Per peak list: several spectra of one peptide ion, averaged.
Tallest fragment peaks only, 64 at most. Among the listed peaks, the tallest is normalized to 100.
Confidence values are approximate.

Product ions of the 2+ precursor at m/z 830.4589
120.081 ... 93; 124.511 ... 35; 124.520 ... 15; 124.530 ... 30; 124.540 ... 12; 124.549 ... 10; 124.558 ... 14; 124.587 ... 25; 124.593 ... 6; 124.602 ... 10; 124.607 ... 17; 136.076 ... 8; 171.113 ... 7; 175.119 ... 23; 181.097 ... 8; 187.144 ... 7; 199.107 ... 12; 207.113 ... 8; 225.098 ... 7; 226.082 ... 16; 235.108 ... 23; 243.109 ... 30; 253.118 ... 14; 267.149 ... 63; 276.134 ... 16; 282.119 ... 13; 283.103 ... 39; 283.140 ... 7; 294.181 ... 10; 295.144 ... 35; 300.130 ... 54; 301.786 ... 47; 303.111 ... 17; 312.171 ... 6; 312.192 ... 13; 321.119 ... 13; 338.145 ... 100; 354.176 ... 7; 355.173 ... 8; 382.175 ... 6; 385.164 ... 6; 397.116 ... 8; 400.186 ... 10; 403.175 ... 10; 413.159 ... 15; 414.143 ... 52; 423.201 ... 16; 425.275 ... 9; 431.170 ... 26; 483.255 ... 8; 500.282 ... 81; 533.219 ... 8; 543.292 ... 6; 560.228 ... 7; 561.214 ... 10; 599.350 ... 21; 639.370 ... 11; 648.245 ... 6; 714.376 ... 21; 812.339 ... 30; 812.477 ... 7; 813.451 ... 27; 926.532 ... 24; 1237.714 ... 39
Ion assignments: 500.282 y5+, 599.350 y6+ +V, 714.376 y7+ +D, 813.451 y8+ +V, 926.532 y9+ +L, 1237.714 y12+ +PTI, 295.144 b2+ +FF, 423.201 b3+ +Q, 483.255 y5-NH3+, 267.149 a2+, 283.140 internal PAN, 294.181 internal PTI-H2O, 312.192 internal PTI, 354.176 internal PANA, 425.275 internal PTIL, 639.370 internal PTILVD, 120.081 immonium F
Proposed peptide: FFQPTILVDVPANAK
Confidence in the match: confident
Modified residues: none
Matched intensity: 36%
Protein: Succinate-semialdehyde dehydrogenase [NADP(+)] GabD (gabD, P25526)
Organism: Escherichia coli

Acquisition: organism=Escherichia coli. Acquired with HCD fragmentation.